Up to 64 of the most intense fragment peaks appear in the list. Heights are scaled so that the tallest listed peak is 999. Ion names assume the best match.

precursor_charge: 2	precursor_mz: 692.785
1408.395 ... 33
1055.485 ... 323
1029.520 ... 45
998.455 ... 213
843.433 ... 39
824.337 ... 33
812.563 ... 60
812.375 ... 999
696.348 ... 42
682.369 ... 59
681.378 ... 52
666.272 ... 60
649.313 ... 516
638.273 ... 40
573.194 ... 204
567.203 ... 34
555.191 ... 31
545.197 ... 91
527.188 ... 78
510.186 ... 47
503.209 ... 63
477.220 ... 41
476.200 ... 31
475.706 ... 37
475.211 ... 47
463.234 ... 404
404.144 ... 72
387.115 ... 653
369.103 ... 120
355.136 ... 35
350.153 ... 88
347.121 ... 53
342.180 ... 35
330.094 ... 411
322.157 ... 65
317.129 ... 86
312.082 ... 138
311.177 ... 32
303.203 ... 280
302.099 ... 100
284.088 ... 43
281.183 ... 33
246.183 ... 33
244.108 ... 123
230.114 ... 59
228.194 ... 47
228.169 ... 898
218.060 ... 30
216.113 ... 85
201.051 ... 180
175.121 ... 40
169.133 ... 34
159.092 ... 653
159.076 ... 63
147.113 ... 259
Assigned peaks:
147.113: y1
159.092: Imm-W
201.051: b2
216.113: int GW-CO
218.060: int C(cam)G
228.169: y2-H2O
244.108: int GW
246.183: y2
302.099: a3
303.203: y3
312.082: b3-H2O
317.129: int C(cam)GV
322.157: int WY-CO
330.094: b3
350.153: int WY
369.103: b4-H2O
387.115: b4
463.234: y4
503.209: int WC(cam)GV
545.197: a5
567.203: int YWC(cam)G
573.194: b5
649.313: y5
812.375: y6
998.455: y7
1055.485: y8
Proposed sequence: (fo)-GDEGWYWC(cam)GVK
Match confidence: 85%
Elemental formula: C63H81N15O19S
Theoretical neutral mass: 1383.5554 Da
Explained intensity: 84%
Bonds covered: 9 of 10
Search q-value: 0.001
Measured neutral mass: 1383.555 Da
Order not fixed by the main ion series: G1-D2

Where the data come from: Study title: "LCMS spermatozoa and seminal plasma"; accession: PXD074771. Organism of origin: Equus caballus. Conditions of this sample: material: spermatozoa (semen pellet). The proteins were cleaved with trypsin. MS/MS on Q Exactive HF, fragmentation by HCD.